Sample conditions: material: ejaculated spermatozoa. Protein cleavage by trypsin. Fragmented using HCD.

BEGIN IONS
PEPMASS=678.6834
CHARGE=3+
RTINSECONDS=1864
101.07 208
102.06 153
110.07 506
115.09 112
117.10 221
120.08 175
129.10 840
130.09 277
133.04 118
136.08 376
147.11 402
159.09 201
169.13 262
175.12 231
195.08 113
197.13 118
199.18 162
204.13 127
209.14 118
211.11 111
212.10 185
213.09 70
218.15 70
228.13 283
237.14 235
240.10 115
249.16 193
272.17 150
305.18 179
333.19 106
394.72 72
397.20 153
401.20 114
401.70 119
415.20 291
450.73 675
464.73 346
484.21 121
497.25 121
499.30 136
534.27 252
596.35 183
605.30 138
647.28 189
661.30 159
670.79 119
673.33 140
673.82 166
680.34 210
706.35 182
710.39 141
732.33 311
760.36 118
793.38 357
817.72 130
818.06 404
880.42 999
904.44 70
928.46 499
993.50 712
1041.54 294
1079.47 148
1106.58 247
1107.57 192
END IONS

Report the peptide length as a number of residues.
18 residues in total.

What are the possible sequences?
VQDKTC[+57.0215]PVIISSTAHYSK
Probability: 99%

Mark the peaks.
y1 at 147.11, y3 at 397.20, y4 at 534.27, y5 at 605.30, y6 at 706.35, y7 at 793.38, y8 at 880.42, y9 at 993.50, y9²⁺ at 497.25, y10 at 1106.58, b2 at 228.13, b6 at 732.33, b7²⁺ at 415.20, b8 at 928.46, b8²⁺ at 464.73, b9 at 1041.54, y1-H2O at 129.10, y1-NH3 at 130.09, b2-NH3 at 211.11, int PV-CO at 169.13, int PV at 197.13, imm. Q at 101.07, imm. H at 110.07, imm. C(cam) at 133.04, imm. Y at 136.08

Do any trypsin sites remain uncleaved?
1 skipped, after K4.

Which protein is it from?
Threonine synthase-like 1 (THNSL1, Q8IYQ7), residues 653 to 670.

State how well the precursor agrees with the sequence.
The theoretical m/z is 678.6823, which gives an error of +1.6 ppm.